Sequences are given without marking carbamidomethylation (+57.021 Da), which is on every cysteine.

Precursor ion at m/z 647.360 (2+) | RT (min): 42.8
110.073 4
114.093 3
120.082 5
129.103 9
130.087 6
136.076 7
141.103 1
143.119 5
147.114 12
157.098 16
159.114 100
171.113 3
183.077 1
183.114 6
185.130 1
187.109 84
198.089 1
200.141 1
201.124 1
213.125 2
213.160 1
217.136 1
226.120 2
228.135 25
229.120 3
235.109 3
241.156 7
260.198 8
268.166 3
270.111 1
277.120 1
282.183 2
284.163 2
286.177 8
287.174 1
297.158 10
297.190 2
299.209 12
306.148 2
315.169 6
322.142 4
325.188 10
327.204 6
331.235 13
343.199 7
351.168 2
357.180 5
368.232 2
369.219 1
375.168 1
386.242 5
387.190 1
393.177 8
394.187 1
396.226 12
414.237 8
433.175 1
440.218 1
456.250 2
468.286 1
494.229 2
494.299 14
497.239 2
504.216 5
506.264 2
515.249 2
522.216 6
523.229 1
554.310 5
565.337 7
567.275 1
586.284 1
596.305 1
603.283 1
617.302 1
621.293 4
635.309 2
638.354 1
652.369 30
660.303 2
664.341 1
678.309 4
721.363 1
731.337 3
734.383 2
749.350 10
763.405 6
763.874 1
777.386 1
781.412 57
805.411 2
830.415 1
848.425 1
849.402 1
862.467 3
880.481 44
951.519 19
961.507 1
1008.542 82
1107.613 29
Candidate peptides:
1. SVVGAVESAYAIK, 99%
Monoisotopic mass: 1292.6976 Da; Bond coverage: 11 of 12; Source protein: Cathepsin O (CTSO, P43234); Protein positions: 136-148; Protein's organism: Homo sapiens; Measured neutral mass: 1292.705 Da; Order not shown by the fragments: S1-V2
Ion assignments: 147.114: y1; 260.198: y2; 331.235: y3; 494.299: y4; 565.337: y5; 652.369: y6; 781.412: y7; 880.481: y8; 951.519: y9; 1008.542: y10; 1107.613: y11; 554.310: y11^2; 187.109: b2; 286.177: b3; 343.199: b4; 414.237: b5; 129.103: y1-H2O; 130.087: y1-NH3; 763.405: y7-H2O; 862.467: y8-H2O; 268.166: b3-H2O; 325.188: b4-H2O; 396.226: b5-H2O; 159.114: a2; 386.242: a5; 638.354: prec-H2O^2; 143.119: AV-CO internal; 157.098: VG internal; 171.113: AV internal; 185.130: AI internal; 201.124: VE-CO internal; 228.135: VGA internal; 229.120: VE internal; 235.109: AY internal; 306.148: AYA internal; 322.142: SAY internal; 327.204: VVGA internal; 357.180: GAVE internal; 387.190: AVES internal; 393.177: SAYA internal; 136.076: Y immonium

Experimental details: The analysed material came from Homo sapiens. MS2 fragmentation method: HCD.